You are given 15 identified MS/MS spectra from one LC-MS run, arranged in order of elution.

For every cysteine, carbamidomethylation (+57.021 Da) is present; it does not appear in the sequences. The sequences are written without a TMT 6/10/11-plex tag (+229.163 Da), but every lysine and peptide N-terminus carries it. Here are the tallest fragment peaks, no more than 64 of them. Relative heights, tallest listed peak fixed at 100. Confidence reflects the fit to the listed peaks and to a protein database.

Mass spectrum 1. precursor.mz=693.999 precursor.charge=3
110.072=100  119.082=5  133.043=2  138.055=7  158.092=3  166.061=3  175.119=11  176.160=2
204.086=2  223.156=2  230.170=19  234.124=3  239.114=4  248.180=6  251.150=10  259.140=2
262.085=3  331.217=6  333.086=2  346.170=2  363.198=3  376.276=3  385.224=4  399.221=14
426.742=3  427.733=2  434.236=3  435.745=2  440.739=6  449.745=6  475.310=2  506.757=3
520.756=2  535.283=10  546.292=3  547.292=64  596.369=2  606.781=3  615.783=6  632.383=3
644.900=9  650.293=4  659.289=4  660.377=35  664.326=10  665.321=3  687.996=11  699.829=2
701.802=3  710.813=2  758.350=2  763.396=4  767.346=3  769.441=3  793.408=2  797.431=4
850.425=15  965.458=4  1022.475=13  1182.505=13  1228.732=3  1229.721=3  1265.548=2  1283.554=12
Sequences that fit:
1. TTDLHTCGDSVETASTR (0.99)
Modifications: only the fixed ones
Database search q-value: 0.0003
Neutral mass: 2078.975 Da
Order not fixed by the main ion series: T2-D3, S15-T16
Identified fragments:
- immonium H, 110.072
- immonium C(cam), 133.043
- y1-NH3+, 158.092
- y1+, 175.119
- int LH-CO, 223.156
- intact tag, 230.170
- int HT, 239.114
- int LH, 251.150
- y2-NH3+, 259.140
- int TC, 262.085
- b1+, 331.217
- int CGD, 333.086
- y3-NH3+, 346.170
- y3+, 363.198
- b5++, 399.221
- y4+, 434.236
- b6-H2O++, 440.739
- b6++, 449.745
- b7-H2O++, 520.756
- y5+, 535.283
- b3+, 547.292
- b9-H2O++, 606.781
- b9++, 615.783
- a4+, 632.383
- b10-H2O++, 650.293
- b4+, 660.377
- y6+, 664.326
- p-H2O+++, 687.996
- b11-H2O++, 699.829
- y13-H2O++, 701.802
- y13++, 710.813
- y14-H2O++, 758.350
- y7+, 763.396
- y14++, 767.346
- a5+, 769.441
- b5+, 797.431
- y8+, 850.425
- y9+, 965.458
- y10+, 1022.475
- y11+, 1182.505
- y12-H2O+, 1265.548
- y12+, 1283.554

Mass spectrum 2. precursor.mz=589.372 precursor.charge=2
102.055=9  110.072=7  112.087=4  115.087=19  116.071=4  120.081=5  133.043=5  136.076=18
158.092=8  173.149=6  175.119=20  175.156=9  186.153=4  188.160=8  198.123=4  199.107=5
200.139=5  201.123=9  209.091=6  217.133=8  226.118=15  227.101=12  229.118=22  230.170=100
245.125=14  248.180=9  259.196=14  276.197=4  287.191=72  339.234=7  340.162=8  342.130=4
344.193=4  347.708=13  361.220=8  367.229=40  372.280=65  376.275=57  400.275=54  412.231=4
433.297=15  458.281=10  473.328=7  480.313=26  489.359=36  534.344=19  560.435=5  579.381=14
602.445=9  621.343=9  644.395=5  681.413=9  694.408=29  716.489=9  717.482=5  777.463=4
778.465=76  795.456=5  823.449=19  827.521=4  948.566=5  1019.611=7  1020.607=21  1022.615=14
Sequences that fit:
1. GIPFTGK (0.99)
Modifications: only the fixed ones
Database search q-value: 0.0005
Neutral mass: 1176.729 Da
Order not fixed by the main ion series: none
Identified fragments:
- immonium F, 120.081
- intact tag, 230.170
- a1+, 259.196
- b1+, 287.191
- a2+, 372.280
- y1+, 376.275
- b2+, 400.275
- y2+, 433.297
- y3+, 534.344
- b4+, 644.395
- y4+, 681.413
- y5+, 778.465
Probable co-eluting peptide: HLVDEPQNLIK (3+, m/z 588.69): b2+ 480.313, y2+ 489.359, b3+ 579.381, y3+ 602.445, b4+ 694.408, y4+ 716.489, b5+ 823.449

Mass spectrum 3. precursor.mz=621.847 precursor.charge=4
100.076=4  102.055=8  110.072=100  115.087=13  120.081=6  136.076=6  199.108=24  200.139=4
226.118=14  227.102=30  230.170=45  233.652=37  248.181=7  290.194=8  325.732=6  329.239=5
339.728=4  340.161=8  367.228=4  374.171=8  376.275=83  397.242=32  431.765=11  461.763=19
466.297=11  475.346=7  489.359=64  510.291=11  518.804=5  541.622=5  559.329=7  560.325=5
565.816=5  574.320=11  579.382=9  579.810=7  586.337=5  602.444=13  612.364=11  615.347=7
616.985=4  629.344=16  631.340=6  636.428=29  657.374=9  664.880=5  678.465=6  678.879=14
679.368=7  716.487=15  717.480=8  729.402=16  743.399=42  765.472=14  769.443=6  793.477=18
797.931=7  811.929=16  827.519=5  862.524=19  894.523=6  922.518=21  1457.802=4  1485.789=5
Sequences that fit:
1. VTEARPGSMVVEHPEFLK (0.99)
Modifications: only the fixed ones
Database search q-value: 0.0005
Neutral mass: 2483.359 Da
Order not fixed by the main ion series: T2-E3, A4-S8
Identified fragments:
- immonium E, 102.055
- immonium H, 110.072
- immonium F, 120.081
- int PE-CO, 199.108
- int PE, 227.102
- intact tag, 230.170
- b1+, 329.239
- int PEF, 374.171
- y1+, 376.275
- y5++, 431.765
- y2+, 489.359
- b13+++, 541.622
- b3+, 559.329
- b9++, 579.810
- b15+++, 616.985
- b10++, 629.344
- y3+, 636.428
- b11++, 678.879
- y10++, 729.402
- b12++, 743.399
- y4+, 765.472
- b5-NH3+, 769.443
- b13++, 811.929
- y5+, 862.524
- y10+, 1457.802
- b12+, 1485.789

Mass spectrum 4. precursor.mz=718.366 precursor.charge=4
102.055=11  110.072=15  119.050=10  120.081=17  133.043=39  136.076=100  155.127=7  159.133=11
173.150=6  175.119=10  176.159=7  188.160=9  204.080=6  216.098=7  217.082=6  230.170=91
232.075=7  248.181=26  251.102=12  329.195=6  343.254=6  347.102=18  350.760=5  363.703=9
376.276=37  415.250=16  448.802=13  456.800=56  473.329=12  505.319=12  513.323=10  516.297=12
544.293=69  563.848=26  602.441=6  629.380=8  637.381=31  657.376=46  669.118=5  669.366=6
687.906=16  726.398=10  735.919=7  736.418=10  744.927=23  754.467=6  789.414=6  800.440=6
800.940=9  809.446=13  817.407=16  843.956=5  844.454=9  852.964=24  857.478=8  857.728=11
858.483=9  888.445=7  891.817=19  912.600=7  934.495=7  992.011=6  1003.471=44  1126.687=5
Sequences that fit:
1. GQELCADYSENTFTEYKK (0.99)
Modifications: only the fixed ones
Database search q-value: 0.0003
Neutral mass: 2869.435 Da
Order not fixed by the main ion series: G1-Q2, Y16-K17
Identified fragments:
- immonium E, 102.055
- immonium F, 120.081
- immonium C(cam), 133.043
- immonium Y, 136.076
- int CA-CO, 204.080
- int NT, 216.098
- int SE, 217.082
- intact tag, 230.170
- int CA, 232.075
- int YS, 251.102
- int CAD, 347.102
- y1+, 376.276
- b2+, 415.250
- y3++, 448.802
- y4++, 513.323
- a3+, 516.297
- b3+, 544.293
- y5++, 563.848
- a4+, 629.380
- y6++, 637.381
- b4+, 657.376
- y7++, 687.906
- y8-H2O++, 735.919
- y8-NH3++, 736.418
- y8++, 744.927
- a5+, 789.414
- y9-H2O++, 800.440
- y9-NH3++, 800.940
- y9++, 809.446
- b5+, 817.407
- y10-H2O++, 843.956
- y10-NH3++, 844.454
- y10++, 852.964
- b6+, 888.445
- y11++, 934.495
- y12++, 992.011
- b7+, 1003.471
- y5+, 1126.687

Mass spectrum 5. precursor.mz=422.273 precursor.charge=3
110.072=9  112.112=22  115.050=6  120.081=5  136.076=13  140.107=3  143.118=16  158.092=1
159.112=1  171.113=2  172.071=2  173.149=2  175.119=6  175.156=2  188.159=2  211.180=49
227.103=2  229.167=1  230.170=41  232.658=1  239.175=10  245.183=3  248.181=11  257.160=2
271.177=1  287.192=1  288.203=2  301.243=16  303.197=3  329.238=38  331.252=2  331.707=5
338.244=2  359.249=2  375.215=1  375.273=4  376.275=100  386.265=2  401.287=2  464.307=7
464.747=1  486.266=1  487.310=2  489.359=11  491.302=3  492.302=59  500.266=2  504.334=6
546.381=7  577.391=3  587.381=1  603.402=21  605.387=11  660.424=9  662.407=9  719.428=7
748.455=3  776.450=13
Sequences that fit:
1. VYLGGGLK (0.99)
Modifications: only the fixed ones
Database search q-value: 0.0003
Neutral mass: 1263.797 Da
Order not fixed by the main ion series: none
Identified fragments:
- int GG, 115.050
- immonium Y, 136.076
- int LG-CO, 143.118
- int LG, 171.113
- int GGG, 172.071
- intact tag, 230.170
- y2++, 245.183
- a1+, 301.243
- b1+, 329.238
- y1-NH3+, 359.249
- y1+, 376.275
- a2+, 464.307
- y2+, 489.359
- b2+, 492.302
- y3+, 546.381
- a3+, 577.391
- b3-H2O+, 587.381
- y4+, 603.402
- b3+, 605.387
- y5+, 660.424
- b4+, 662.407
- b5+, 719.428
- a6+, 748.455
- b6+, 776.450

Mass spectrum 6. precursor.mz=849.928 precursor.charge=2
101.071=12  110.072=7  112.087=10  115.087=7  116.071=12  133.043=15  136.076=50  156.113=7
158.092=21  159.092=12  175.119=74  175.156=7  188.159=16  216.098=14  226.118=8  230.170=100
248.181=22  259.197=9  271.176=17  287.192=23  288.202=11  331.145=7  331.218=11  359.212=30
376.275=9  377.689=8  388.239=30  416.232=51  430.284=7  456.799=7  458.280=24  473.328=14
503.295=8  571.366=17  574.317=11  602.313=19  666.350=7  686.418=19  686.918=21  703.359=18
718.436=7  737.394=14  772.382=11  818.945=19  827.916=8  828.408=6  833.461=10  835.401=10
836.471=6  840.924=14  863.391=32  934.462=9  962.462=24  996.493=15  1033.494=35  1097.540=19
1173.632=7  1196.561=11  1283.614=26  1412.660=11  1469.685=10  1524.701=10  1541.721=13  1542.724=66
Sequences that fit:
1. GEWTCVAYSQLR (0.99)
Modifications: only the fixed ones
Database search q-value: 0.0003
Neutral mass: 1697.841 Da
Order not fixed by the main ion series: S9-Q10
Identified fragments:
- immonium Q, 101.071
- immonium R-NH3, 112.087
- immonium C(cam), 133.043
- immonium Y, 136.076
- y1-NH3+, 158.092
- immonium W, 159.092
- y1+, 175.119
- int SQ, 216.098
- intact tag, 230.170
- a1+, 259.197
- y2-NH3+, 271.176
- b1+, 287.192
- y2+, 288.202
- int CVA, 331.145
- a2+, 388.239
- b2+, 416.232
- y4+, 503.295
- a3+, 574.317
- b3+, 602.313
- y5+, 666.350
- b4+, 703.359
- y6+, 737.394
- a5+, 835.401
- y7+, 836.471
- p-H2O++, 840.924
- b5+, 863.391
- a6+, 934.462
- b6+, 962.462
- y8+, 996.493
- b7+, 1033.494
- y9+, 1097.540
- b8+, 1196.561
- y11+, 1412.660

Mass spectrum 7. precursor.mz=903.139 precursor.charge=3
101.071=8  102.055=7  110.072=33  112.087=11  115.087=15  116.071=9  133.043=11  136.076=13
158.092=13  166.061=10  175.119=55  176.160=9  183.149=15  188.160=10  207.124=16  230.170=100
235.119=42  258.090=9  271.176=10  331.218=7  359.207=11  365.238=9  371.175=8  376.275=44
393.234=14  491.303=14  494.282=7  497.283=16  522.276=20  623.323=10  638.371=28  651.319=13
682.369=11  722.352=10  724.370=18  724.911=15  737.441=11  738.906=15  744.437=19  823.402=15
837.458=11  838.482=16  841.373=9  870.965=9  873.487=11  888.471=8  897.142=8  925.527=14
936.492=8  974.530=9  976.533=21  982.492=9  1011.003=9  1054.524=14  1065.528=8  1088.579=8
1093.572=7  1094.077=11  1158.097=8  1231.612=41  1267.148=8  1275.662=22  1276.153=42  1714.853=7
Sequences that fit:
1. YETTIRPICLPCTEGSIQALR (0.99)
Modifications: only the fixed ones
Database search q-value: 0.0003
Neutral mass: 2706.395 Da
Order not fixed by the main ion series: P7-C9, P11-C12, I17-L20
Identified fragments:
- immonium Q, 101.071
- immonium E, 102.055
- immonium R-NH3, 112.087
- immonium C(cam), 133.043
- immonium Y, 136.076
- y1-NH3+, 158.092
- y1+, 175.119
- intact tag, 230.170
- y2-NH3+, 271.176
- a1+, 365.238
- int PIC, 371.175
- b1+, 393.234
- a2+, 494.282
- b6++, 497.283
- b2+, 522.276
- b3+, 623.323
- b9++, 682.369
- b4+, 724.370
- b10++, 738.906
- y7+, 744.437
- b5+, 837.458
- y8+, 873.487
- p-H2O+++, 897.142
- y9+, 974.530
- b6-NH3+, 976.533
- b14++, 982.492
- b15++, 1011.003
- b16++, 1054.524
- y19++, 1093.572
- y19++ iso1, 1094.077
- y20++, 1158.097
- y11+, 1231.612
- b20++, 1267.148
- y15+, 1714.853

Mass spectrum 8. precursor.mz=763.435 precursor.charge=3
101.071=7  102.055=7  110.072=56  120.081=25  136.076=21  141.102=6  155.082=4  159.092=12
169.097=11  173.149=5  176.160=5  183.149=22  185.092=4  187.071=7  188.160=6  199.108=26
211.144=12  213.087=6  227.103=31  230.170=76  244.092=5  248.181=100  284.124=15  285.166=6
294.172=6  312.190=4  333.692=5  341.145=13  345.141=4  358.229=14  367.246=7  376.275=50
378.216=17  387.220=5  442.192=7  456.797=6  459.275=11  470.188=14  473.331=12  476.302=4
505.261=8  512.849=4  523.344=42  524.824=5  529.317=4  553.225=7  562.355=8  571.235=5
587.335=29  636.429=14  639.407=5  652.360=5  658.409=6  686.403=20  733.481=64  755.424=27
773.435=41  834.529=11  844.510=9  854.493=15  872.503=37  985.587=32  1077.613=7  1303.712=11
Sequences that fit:
1. QTQVSVLPEGGETPLFK (0.99)
Modifications: only the fixed ones
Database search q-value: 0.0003
Neutral mass: 2287.283 Da
Order not fixed by the main ion series: P8-E9, G10-E12
Identified fragments:
- immonium Q, 101.071
- immonium E, 102.055
- immonium F, 120.081
- int LP-CO, 183.149
- int EG, 187.071
- int TP, 199.108
- int LP, 211.144
- int PE, 227.103
- intact tag, 230.170
- int EGG, 244.092
- int PEG, 284.124
- int TPL, 312.190
- int PEGG, 341.145
- int GGET, 345.141
- b1+, 358.229
- y4++, 367.246
- y1+, 376.275
- b2+, 459.275
- int PEGGE, 470.188
- y2+, 523.344
- int PEGGET, 571.235
- b3+, 587.335
- y3+, 636.429
- y10++, 652.360
- a4+, 658.409
- b4+, 686.403
- y4+, 733.481
- b5-H2O+, 755.424
- b5+, 773.435
- y5+, 834.529
- a6+, 844.510
- b6-H2O+, 854.493
- b6+, 872.503
- b7+, 985.587
- y8+, 1077.613
- y10+, 1303.712

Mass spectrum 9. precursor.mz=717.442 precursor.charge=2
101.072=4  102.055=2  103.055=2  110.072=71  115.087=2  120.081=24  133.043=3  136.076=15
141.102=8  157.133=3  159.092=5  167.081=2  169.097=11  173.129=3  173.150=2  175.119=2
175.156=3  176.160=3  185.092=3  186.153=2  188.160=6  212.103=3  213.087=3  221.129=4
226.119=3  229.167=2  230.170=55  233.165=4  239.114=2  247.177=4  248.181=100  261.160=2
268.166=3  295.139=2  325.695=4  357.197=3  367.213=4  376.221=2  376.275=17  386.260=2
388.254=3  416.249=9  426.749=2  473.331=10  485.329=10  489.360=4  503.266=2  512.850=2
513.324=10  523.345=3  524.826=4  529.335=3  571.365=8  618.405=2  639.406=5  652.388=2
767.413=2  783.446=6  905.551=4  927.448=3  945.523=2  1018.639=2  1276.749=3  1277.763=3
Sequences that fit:
1. WISTVELK (0.90)
Modifications: only the fixed ones
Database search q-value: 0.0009
Neutral mass: 1432.869 Da
Order not fixed by the main ion series: S3-V5
Identified fragments:
- immonium E, 102.055
- immonium W, 159.092
- intact tag, 230.170
- y1+, 376.275
- a1+, 388.254
- b1+, 416.249
- y2+, 489.360
- b2+, 529.335
- y3+, 618.405
- y6+, 905.551
- b6+, 945.523
- y7+, 1018.639

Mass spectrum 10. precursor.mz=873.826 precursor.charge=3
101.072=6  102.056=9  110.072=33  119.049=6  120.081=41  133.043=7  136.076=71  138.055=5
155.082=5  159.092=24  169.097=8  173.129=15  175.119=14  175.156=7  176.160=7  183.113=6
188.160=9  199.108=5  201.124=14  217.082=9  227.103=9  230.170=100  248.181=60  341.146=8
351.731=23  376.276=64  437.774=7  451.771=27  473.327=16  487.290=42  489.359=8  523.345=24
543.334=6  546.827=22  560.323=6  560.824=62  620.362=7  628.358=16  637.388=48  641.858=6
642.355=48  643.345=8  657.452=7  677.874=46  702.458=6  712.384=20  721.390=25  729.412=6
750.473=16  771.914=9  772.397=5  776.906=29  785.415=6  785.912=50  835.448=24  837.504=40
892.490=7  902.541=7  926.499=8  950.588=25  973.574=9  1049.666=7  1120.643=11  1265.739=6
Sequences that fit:
1. KDAEAFYASEVLSINFK (0.99)
Modifications: only the fixed ones
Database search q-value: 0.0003
Neutral mass: 2618.456 Da
Order not fixed by the main ion series: K1-D2, A3-E4
Identified fragments:
- immonium E, 102.056
- immonium F, 120.081
- immonium Y, 136.076
- int LS-CO, 173.129
- int LS-H2O, 183.113
- int LS, 201.124
- int SE, 217.082
- intact tag, 230.170
- b2++, 351.731
- y1+, 376.276
- b4++, 451.771
- b5++, 487.290
- y2+, 523.345
- b6++, 560.824
- y3-NH3+, 620.362
- y3+, 637.388
- b7++, 642.355
- b8++, 677.874
- b2+, 702.458
- b9-H2O++, 712.384
- b9++, 721.390
- y4+, 750.473
- b10-H2O++, 776.906
- b10++, 785.912
- b11++, 835.448
- y5+, 837.504
- b4+, 902.541
- b13-H2O++, 926.499
- y6+, 950.588
- b5+, 973.574
- y7+, 1049.666
- b6+, 1120.643
- y9+, 1265.739

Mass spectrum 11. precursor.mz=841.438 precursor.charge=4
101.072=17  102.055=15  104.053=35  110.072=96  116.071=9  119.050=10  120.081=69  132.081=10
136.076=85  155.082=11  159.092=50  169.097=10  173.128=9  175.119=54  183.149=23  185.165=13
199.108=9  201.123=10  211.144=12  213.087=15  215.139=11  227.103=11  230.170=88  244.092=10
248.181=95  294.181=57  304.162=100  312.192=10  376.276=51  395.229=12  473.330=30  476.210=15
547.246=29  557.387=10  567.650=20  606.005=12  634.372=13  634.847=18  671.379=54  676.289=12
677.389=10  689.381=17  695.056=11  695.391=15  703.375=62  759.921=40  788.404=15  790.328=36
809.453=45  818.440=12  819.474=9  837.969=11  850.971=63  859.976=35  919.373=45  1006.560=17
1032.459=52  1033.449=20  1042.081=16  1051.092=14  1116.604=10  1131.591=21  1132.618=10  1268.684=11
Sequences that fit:
1. TILQMSLDHHIVTPLTAMVIENEAGDER (0.99)
Modifications: only the fixed ones
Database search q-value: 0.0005
Neutral mass: 3361.723 Da
Order not fixed by the main ion series: T1-L3, Q4-H9, L15-A17, G25-D26
Identified fragments:
- immonium Q, 101.072
- immonium E, 102.055
- immonium M, 104.053
- immonium H, 110.072
- int SL-CO, 173.128
- y1+, 175.119
- int PL-CO, 183.149
- int TP, 199.108
- int SL, 201.123
- int PL, 211.144
- int LT, 215.139
- intact tag, 230.170
- int EN, 244.092
- int TPL-H2O, 294.181
- y2+, 304.162
- int TPL, 312.192
- y4+, 476.210
- y5+, 547.246
- b3+, 557.387
- b14+++, 606.005
- b9++, 634.847
- y6+, 676.289
- b10++, 703.375
- b11++, 759.921
- y7+, 790.328
- b12++, 809.453
- b13-H2O++, 850.971
- b13++, 859.976
- y8+, 919.373
- b16-H2O++, 1006.560
- y9+, 1032.459
- b17-H2O++, 1042.081
- b17++, 1051.092
- b18++, 1116.604
- b9+, 1268.684

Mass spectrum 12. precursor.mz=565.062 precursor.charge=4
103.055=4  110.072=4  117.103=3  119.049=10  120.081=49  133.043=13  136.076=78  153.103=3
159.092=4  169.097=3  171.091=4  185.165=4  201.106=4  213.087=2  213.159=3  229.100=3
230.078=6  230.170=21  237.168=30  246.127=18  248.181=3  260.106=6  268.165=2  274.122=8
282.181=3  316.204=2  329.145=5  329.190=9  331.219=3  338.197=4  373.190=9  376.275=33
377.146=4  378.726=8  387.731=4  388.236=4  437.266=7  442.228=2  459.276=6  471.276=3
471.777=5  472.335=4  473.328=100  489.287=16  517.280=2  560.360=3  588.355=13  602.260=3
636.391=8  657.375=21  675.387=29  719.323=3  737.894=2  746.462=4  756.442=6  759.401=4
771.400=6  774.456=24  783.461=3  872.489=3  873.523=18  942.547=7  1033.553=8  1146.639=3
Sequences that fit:
1. TGTVSVVCLVNDFYPK (0.99)
Modifications: only the fixed ones
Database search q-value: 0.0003
Neutral mass: 2256.219 Da
Order not fixed by the main ion series: V10-D12
Identified fragments:
- immonium F, 120.081
- immonium C(cam), 133.043
- immonium Y, 136.076
- int LV-CO, 185.165
- int LV, 213.159
- int ND, 230.078
- intact tag, 230.170
- y2++, 237.168
- int CL-CO, 246.127
- int VC, 260.106
- int CL, 274.122
- int VND, 329.145
- b1+, 331.219
- int VCL, 373.190
- y1+, 376.275
- int NDF, 377.146
- b2+, 388.236
- int LVND, 442.228
- b3-H2O+, 471.276
- y2+, 473.328
- b3+, 489.287
- a4+, 560.360
- b4+, 588.355
- y3+, 636.391
- b5-H2O+, 657.375
- b5+, 675.387
- a6+, 746.462
- b6-H2O+, 756.442
- b6+, 774.456
- y4+, 783.461
- b7+, 873.523
- b8+, 1033.553
- b9+, 1146.639

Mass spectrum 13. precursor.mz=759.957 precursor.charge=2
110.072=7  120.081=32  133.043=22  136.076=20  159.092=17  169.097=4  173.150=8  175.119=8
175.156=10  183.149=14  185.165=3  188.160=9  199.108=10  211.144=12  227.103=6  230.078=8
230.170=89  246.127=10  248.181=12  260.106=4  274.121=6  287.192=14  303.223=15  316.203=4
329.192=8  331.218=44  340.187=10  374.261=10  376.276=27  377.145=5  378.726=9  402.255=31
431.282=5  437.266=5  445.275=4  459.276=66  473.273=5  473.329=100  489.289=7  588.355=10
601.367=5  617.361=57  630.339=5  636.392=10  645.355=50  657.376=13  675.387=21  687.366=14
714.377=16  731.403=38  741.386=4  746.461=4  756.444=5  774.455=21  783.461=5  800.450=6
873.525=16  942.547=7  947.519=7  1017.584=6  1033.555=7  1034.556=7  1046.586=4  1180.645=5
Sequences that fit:
1. GWVDLFVPK (0.99)
Modifications: only the fixed ones
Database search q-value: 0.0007
Neutral mass: 1517.899 Da
Order not fixed by the main ion series: V3-D4
Identified fragments:
- immonium F, 120.081
- immonium W, 159.092
- intact tag, 230.170
- b1+, 287.192
- y1+, 376.276
- a2+, 445.275
- b2+, 473.273
- y2+, 473.329
- b4+, 687.366
- b5+, 800.450
- b6+, 947.519
- b7+, 1046.586

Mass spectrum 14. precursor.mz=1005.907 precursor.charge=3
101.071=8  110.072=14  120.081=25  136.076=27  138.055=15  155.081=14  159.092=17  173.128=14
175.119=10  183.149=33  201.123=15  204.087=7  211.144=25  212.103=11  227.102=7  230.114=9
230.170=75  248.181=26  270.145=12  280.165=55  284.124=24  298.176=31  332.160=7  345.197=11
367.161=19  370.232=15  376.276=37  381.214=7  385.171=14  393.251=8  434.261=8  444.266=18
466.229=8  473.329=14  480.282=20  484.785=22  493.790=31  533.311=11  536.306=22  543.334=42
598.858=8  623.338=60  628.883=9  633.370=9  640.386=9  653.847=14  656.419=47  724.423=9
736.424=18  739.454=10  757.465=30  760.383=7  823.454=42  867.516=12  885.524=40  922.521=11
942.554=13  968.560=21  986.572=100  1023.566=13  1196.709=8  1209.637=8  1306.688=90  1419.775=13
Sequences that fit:
1. DVVLTQTPLSLSVIPGETVTISCK (0.99)
Modifications: only the fixed ones
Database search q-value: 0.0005
Neutral mass: 3014.699 Da
Order not fixed by the main ion series: P8-L9, S10-T20
Identified fragments:
- immonium Q, 101.071
- intact tag, 230.170
- int PLS-H2O, 280.165
- int PGE, 284.124
- int PLS, 298.176
- b1+, 345.197
- y1+, 376.276
- int PGET, 385.171
- b2+, 444.266
- y2+, 536.306
- b3+, 543.334
- y3+, 623.338
- b4+, 656.419
- y4+, 736.424
- b5-H2O+, 739.454
- b5+, 757.465
- b6-H2O+, 867.516
- b6+, 885.524
- b7-H2O+, 968.560
- b7+, 986.572
- b9+, 1196.709

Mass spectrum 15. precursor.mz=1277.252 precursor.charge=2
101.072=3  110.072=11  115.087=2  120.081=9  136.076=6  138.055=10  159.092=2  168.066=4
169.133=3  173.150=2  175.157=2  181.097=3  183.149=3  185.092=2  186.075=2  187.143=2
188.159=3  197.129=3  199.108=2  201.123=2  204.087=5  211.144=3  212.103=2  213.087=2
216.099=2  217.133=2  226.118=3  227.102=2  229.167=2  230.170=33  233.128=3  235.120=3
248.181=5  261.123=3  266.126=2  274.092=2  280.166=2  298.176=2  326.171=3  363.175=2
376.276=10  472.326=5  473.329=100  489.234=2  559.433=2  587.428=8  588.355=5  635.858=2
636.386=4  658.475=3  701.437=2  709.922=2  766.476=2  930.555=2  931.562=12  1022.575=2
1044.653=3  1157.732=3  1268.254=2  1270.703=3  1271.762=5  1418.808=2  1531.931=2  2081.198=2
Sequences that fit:
1. KAGTDLLNFLSSFIDPK (0.99)
Modifications: only the fixed ones
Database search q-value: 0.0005
Neutral mass: 2552.489 Da
Order not fixed by the main ion series: G3-D5, S11-F13
Identified fragments:
- immonium F, 120.081
- int DP-CO, 185.092
- int LS, 201.123
- int DP, 213.087
- intact tag, 230.170
- int IDP, 326.171
- y1+, 376.276
- y2+, 473.329
- a1+, 559.433
- b1+, 587.428
- y3+, 588.355
- b8++, 636.386
- b2+, 658.475
- y4+, 701.437
- b9++, 709.922
- b10++, 766.476
- b5+, 931.562
- y7+, 1022.575
- b6+, 1044.653
- b7+, 1157.732
- p-H2O++, 1268.254
- b8+, 1271.762
- b10+, 1531.931
- b15+, 2081.198

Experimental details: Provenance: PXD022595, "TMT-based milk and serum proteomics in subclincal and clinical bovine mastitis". Organism(s): Bos taurus. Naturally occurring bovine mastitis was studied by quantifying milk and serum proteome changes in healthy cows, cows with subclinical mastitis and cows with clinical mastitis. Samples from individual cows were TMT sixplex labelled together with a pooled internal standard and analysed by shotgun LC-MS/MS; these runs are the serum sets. The sample: material: serum. Proteins were proteolysed with trypsin. MS/MS acquired on Q Exactive.